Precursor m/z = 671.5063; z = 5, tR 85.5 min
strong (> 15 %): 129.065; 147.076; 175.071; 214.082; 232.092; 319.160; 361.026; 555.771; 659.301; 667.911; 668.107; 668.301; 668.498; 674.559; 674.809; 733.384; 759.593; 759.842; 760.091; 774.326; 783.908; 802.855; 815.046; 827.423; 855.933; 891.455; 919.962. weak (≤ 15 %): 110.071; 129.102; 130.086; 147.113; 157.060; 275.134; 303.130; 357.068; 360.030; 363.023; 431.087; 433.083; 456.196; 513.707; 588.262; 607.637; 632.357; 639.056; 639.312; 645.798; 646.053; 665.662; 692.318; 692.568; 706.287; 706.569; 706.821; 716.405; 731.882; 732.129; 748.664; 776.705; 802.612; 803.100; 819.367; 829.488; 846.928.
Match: RYTMSRSLDGAEFSRPASVSEN(deam)HDAGPDGDK (likely, 80%)
Fragment annotation: imm(H) = 110.07; y1-H2O = 129.10; y1-NH3 = 130.09; y1 = 147.11; y3 = 319.16; y9 2+ = 456.20; y10 2+ = 513.71; b9 2+ = 555.77; y6 = 588.26; y7 = 659.30; p-H2O 5+ = 667.91; p-NH3 5+ = 668.11; y14-NH3 2+ = 706.29; y22 3+ = 748.66; y8 = 774.33; b21 3+ = 776.71; b22 3+ = 815.05

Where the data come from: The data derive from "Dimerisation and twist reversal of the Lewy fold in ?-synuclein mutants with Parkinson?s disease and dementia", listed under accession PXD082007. The analysed material came from Homo sapiens. Conditions of this sample: material: brain; extract: sarkosyl-insoluble fraction; method: label-free LC-MS/MS, Q Exactive Plus. Digestion protease: trypsin. Dissociation method: HCD.